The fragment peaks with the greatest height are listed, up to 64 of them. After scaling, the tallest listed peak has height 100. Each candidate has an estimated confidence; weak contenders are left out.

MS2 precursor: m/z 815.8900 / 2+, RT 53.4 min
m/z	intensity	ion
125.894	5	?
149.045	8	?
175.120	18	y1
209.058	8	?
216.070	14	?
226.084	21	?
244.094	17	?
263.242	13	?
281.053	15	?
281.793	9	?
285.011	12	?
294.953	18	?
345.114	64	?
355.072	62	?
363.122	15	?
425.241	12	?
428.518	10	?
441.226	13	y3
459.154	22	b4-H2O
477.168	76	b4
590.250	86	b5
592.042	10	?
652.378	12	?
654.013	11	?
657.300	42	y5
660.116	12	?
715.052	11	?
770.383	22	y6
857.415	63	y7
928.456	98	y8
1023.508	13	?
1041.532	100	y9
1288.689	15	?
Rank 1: MTEN(deam)LLASLSEHER (prob. 90%)
Molecular formula: C67H111N19O26S
Precursor mass error: -0.9 ppm
Intensity explained: 58%
Bonds covered: 8 of 13
Protein: GATOR1 complex protein NPRL3 (NPRL3, Q12980)
Organism: Homo sapiens
Residues the ladder does not order: M1-N4, S10-E11, H12-E13

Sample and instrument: organism=Homo sapiens. The sample was digested using trypsin. Fragment ions were generated by HCD.